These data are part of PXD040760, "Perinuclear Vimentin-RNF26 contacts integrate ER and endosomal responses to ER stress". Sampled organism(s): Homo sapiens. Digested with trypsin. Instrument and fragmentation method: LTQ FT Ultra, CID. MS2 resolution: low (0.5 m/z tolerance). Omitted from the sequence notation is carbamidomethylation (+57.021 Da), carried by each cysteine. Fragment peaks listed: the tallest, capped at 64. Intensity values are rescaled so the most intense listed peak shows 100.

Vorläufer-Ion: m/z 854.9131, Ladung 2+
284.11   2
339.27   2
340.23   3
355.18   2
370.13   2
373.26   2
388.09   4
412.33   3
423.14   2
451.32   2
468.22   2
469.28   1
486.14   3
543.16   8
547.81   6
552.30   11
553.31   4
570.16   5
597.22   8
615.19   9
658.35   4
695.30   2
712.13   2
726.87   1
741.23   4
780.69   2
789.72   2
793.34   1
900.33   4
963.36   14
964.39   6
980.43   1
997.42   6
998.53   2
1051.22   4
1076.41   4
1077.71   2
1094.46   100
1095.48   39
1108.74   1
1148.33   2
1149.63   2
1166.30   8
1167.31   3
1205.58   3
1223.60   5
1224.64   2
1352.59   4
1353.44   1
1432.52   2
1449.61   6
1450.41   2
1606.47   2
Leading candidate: LNEEEPPGGQDPWKL (99%)
Modifications: none
Monoisotopic mass: 1707.8104 Da
Explained intensity: 73%
Bonds covered: 9 of 14
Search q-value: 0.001
From protein: E3 ubiquitin-protein ligase RNF26 (RNF26, Q9BY78)
Organism: Homo sapiens
Peptide ends: one end was not made by the enzyme
Peak assignments: 1094.46 = y10, 1095.48 = y10 isotope, 615.19 = b5, 597.22 = b5-H2O, 1166.30 = b11, 543.16 = y4, 1449.61 = b13, 997.42 = y9, 547.81 = y10++, 1223.60 = y11, 1051.22 = b10, 1076.41 = y10-H2O, 658.35 = y5, 900.33 = y8, 1352.59 = y12, 741.23 = y13++, 1205.58 = y11-H2O, 340.23 = b3-NH3, 486.14 = b4, 1167.31 = b11 isotope, 998.53 = y9 isotope, 1224.64 = y11 isotope, 1353.44 = y12 isotope